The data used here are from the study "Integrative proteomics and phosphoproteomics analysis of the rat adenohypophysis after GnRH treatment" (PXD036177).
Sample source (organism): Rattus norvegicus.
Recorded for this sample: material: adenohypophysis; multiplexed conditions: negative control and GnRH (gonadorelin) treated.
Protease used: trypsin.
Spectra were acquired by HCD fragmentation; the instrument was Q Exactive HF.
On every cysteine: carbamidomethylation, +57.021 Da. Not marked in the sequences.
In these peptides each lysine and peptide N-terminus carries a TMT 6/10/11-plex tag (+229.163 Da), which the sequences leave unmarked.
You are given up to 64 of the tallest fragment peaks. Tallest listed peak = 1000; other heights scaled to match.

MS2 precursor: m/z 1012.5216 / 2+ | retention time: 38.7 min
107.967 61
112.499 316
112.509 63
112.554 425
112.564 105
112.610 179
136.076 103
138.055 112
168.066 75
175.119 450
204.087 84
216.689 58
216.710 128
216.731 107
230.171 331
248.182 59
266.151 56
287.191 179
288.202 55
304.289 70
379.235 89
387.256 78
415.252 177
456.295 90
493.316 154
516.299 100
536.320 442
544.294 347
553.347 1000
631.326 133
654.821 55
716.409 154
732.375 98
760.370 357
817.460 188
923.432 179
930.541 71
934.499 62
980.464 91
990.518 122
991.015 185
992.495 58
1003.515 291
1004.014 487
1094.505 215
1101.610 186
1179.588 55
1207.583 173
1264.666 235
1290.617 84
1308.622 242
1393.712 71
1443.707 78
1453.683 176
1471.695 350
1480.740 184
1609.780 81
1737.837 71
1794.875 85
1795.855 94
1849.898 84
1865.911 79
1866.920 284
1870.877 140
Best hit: GQESEYGNITYPPALR
Confidence: 0.99
PTMs: only the fixed ones
Intensity explained: 71%
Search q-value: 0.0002
Residues whose order the peaks leave open: P13-A14
Assignments:
| m/z | ion |
|---|---|
| 553.35 | y5 |
| 1004.01 | precursor-NH3^2 |
| 175.12 | y1 |
| 536.32 | y5-NH3 |
| 760.37 | b5 |
| 1471.70 | b11 |
| 544.29 | b3 |
| 230.17 | cleaved tag |
| 1003.52 | precursor-H2O^2 |
| 1308.62 | b10 |
| 1264.67 | y11 |
| 1094.51 | b8 |
| 817.46 | y7 |
| 1101.61 | y10 |
| 1480.74 | y13 |
| 923.43 | b6 |
| 287.19 | b1 |
| 415.25 | b2 |
| 1453.68 | b11-H2O |
| 1207.58 | b9 |
| 716.41 | y6 |
| 631.33 | b4 |
| 136.08 | Y immonium |
| 516.30 | a3 |
| 732.38 | y13-NH3^2 |
| 980.46 | b7 |
| 456.30 | y4 |
| 379.24 | internal PPAL |
| 1849.90 | b15 |
| 1290.62 | b10-H2O |
| 1609.78 | y14 |
| 387.26 | a2 |
| 1443.71 | a11 |
| 1393.71 | y12 |
| 1737.84 | y15 |
| 930.54 | y8 |
| 266.15 | internal PPA |
| 288.20 | y2 |
| 1179.59 | a9 |